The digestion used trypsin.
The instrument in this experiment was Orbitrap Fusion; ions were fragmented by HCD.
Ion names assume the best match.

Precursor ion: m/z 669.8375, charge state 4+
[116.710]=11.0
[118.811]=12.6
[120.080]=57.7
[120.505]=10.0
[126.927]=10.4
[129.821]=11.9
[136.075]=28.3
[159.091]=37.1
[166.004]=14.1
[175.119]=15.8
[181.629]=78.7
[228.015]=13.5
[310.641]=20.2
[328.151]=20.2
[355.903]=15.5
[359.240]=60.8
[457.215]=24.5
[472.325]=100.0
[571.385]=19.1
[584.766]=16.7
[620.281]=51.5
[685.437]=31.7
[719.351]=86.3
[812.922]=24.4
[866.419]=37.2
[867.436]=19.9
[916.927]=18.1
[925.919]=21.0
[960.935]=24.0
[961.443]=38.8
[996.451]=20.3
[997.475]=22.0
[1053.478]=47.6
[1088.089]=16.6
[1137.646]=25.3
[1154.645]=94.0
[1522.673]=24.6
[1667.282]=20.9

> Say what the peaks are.
472.325 y4, 1154.645 y11, 719.351 b6, 359.240 y3, 120.080 imm F, 620.281 b5, 1053.478 b18^2+, 961.443 b16^2+ iso1, 866.419 b7, 159.091 imm W, 685.437 y6, 136.075 imm Y, 1137.646 y11-NH3, 1522.673 b12, 457.215 b4, 812.922 y15^2+, 960.935 b16^2+, 996.451 b17^2+, 328.151 int. PTE, 310.641 b5^2+, 571.385 y5, 175.119 y1

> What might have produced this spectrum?
DRNAYVFWDAFHPTEAANVIIAR
ID confidence: secure, 99%